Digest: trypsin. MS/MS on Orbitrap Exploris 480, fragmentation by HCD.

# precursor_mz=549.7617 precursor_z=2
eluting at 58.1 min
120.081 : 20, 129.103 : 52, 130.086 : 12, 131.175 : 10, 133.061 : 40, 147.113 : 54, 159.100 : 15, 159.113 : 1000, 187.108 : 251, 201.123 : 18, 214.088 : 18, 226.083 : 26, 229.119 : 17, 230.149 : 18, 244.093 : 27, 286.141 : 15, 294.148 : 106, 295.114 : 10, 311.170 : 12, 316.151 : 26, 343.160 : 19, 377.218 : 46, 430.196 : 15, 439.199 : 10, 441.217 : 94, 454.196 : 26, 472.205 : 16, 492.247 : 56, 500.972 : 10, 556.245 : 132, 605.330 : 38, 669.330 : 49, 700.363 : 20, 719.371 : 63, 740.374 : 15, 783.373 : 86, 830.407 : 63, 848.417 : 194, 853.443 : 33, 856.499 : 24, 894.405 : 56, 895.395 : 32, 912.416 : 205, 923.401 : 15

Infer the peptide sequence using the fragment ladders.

The precursor, m/z 549.7617 with charge state 2+, has neutral mass 1097.509 Da.

Stepping through the y ions from the C-terminus, beginning from water plus a proton (19.018):
y1 147.113: +128.095 = K
y2 294.148: +147.035 = M(+15.99)
y3 441.217: +147.069 = F
y4 556.245: +115.028 = D
y5 669.330: +113.085 = L/I
y6 783.373: +114.043 = N
y7 912.416: +129.043 = E
What remains between the final y ion and the whole peptide (MH+)? 186.10 = possibly S + V

Reading from the N-terminal end, the b series starts at a proton (1.007):
b2 187.108: +186.101 = possibly S + V
b3 316.151: +129.043 = E
b4 430.196: +114.045 = N

That gives (186.101 Da)ENLDFM[+15.9949]K; these steps do not settle the rest. L = Leu or Ile.

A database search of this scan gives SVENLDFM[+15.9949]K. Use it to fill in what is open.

SV weighs 186.100, for the gap of 186.101.
The whole peptide comes to 1097.506 Da, against 1097.509 measured.

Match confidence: 0.99
Identified fragments: 147.113 = y1, 294.148 = y2, 441.217 = y3, 556.245 = y4, 669.330 = y5, 783.373 = y6, 912.416 = y7, 187.108 = b2, 316.151 = b3, 430.196 = b4, 129.103 = y1-H2O, 130.086 = y1-NH3, 230.149 = y2-CH4SO, 377.218 = y3-CH4SO, 492.247 = y4-CH4SO, 605.330 = y5-CH4SO, 719.371 = y6-CH4SO, 848.417 = y7-CH4SO, 894.405 = y7-H2O, 895.395 = y7-NH3, 159.113 = a2, 201.123 = VE-CO internal, 226.083 = EN-H2O internal, 229.119 = VE internal, 244.093 = EN internal, 295.114 = FM[+15.9949] internal, 343.160 = VEN internal, 472.205 = ENLD internal, 120.081 = Imm-F